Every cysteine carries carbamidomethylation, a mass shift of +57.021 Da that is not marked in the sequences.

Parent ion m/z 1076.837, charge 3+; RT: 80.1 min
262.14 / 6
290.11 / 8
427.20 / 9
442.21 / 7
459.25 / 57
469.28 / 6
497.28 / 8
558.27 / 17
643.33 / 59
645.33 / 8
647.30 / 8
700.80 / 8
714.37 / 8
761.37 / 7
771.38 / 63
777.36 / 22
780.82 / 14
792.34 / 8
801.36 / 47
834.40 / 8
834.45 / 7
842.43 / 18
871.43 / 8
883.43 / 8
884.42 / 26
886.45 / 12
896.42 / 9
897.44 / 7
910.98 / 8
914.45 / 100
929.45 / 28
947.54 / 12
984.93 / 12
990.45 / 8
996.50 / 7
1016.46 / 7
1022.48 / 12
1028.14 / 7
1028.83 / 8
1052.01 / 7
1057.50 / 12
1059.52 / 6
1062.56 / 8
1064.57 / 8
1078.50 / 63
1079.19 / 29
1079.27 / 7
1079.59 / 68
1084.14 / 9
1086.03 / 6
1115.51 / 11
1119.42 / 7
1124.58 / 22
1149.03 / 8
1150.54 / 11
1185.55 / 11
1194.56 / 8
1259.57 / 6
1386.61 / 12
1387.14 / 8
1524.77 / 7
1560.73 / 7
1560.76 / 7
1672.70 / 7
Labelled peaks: 459.25 [y4], 643.33 [y6], 714.37 [y7], 771.38 [y8], 842.43 [y9], 929.45 [y10], 1057.50 [y12], 801.36 [b8], 914.45 [b9], 1124.58 [b11], 1560.73 [b15], 896.42 [b9-H2O], 647.30 [int. PLGYSE]
Match: EGSLGDELLPLGYSEPEQQEGASAGAPSPTLE (90%)
Modifications: none; Monoisotopic mass: 3227.4994 Da; Matched intensity: 42%; Bonds covered: 11 of 31; Protein: BTB/POZ domain-containing protein KCTD12 (KCTD12, Q96CX2); Species: Homo sapiens; Precursor neutral mass: 3227.489 Da; Residues whose order the peaks leave open: E1-L8, P10-L11, G12-E15, P16-E20, G21-A22, P27-S28, P29-E32

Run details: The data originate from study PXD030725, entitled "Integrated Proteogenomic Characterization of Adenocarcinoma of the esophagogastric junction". This one is from Homo sapiens. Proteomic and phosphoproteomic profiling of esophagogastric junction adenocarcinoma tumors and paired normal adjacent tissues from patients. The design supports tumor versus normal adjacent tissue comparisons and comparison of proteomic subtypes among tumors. Sample details: material: esophagogastric junction tissue. Enzyme: trypsin. The data come from autoflex.